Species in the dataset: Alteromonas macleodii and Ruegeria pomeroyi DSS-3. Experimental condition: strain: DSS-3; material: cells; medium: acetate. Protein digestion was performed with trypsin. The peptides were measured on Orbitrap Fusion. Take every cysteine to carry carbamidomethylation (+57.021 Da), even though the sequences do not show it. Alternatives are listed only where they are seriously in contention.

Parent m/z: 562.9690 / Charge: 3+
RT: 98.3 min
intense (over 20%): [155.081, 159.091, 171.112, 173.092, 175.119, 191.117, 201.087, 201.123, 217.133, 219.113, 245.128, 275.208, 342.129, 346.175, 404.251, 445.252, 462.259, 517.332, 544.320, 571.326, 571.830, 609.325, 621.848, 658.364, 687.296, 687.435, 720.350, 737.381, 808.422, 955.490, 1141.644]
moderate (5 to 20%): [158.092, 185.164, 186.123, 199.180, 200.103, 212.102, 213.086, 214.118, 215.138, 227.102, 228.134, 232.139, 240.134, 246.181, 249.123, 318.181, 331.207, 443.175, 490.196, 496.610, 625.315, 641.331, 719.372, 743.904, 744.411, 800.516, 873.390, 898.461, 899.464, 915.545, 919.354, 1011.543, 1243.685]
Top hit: AEPFTPEDLGLIEKK (secure)
Modified residues: none | Calculated mass: 1685.8876 Da | Error: -1.4 ppm | Matched intensity: 37% | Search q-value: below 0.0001 | Neutral mass: 1685.885 Da
Identified fragments: a2 at 173.092, b2 at 201.087, y2 at 275.208, internal PED at 342.129, internal PFT at 346.175, y3 at 404.251, internal TPED at 443.175, y4 at 517.332, y10++ at 571.326, y10++ isotope at 571.830, y11++ at 621.848, internal PEDLGL at 625.315, internal PFTPED at 687.296, y6 at 687.435, y13++ at 743.904, y13++ isotope at 744.411, y7 at 800.516, y14++ at 808.422, y8 at 915.545, y10 at 1141.644
Another precursor seems to contribute: GIFAQFSEVK, 2+, precursor 563.30. Ions: b2 at 171.112, y2 at 246.181, b3 at 318.181, y5 at 609.325, y6 at 737.381, y8 at 955.490